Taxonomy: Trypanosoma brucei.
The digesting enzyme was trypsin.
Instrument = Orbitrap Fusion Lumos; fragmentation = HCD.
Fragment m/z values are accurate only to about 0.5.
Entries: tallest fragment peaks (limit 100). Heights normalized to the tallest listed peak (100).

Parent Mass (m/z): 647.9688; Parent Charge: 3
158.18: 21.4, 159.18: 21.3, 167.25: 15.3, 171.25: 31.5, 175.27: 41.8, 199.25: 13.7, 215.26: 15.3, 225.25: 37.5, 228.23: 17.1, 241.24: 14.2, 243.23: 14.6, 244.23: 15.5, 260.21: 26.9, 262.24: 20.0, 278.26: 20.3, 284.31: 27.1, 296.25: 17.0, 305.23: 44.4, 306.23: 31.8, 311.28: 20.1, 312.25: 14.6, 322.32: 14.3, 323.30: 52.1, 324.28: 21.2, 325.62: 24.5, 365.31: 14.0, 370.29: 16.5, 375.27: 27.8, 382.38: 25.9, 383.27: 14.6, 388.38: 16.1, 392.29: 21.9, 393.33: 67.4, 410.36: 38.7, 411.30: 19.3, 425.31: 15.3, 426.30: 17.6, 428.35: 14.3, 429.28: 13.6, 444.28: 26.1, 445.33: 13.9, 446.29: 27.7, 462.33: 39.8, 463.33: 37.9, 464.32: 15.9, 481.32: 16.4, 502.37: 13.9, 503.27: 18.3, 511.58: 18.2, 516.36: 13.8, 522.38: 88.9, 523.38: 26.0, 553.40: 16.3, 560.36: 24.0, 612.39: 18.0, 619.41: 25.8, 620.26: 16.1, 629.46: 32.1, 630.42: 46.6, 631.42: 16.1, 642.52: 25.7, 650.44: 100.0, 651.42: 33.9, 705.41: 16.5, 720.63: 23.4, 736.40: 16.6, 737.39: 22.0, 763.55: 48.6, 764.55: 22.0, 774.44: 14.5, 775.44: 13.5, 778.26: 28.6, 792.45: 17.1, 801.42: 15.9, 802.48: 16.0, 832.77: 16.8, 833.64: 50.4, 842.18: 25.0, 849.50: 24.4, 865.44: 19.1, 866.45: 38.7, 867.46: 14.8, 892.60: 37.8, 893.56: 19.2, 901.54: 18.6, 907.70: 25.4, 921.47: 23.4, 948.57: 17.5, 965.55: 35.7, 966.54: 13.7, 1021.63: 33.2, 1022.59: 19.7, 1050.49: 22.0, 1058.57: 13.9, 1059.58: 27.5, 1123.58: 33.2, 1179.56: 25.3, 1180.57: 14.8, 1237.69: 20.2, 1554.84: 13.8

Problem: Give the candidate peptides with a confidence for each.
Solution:
#1 KMQDSDSEEEIKEAFR (secure)

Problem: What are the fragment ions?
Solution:
175.27 → y1 +R
322.32 → y2 +F
393.33 → y3 +A
522.38 → y4 +E
650.44 → y5 +K
763.55 → y6 +I
382.38 → y6++
892.60 → y7 +E
1021.63 → y8 +E
511.58 → y8++
1237.69 → y10 +SE
619.41 → y10++
720.63 → y12++ +SD
1554.84 → y13 +D
778.26 → y13++
842.18 → y14++ +Q
907.70 → y15++ +M
260.21 → b2 +KM
388.38 → b3 +Q
503.27 → b4 +D
705.41 → b6 +SD
792.45 → b7 +S
921.47 → b8 +E
1050.49 → b9 +E
1179.56 → b10 +E
158.18 → y1-NH3
305.23 → y2-NH3
375.27 → y3-H2O
243.23 → b2-NH3
370.29 → b3-H2O
774.44 → b7-H2O
523.38 → y4 isotope
651.42 → y5 isotope
764.55 → y6 isotope
893.56 → y7 isotope
1022.59 → y8 isotope
1180.57 → b10 isotope

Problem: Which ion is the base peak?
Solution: The peak at m/z 650.44 is the ion y5, which here means the last 5 residues (KEAFR), charge 1+.

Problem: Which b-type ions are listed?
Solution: b2, b3, b4, b6, b7, b8, b9 and b10.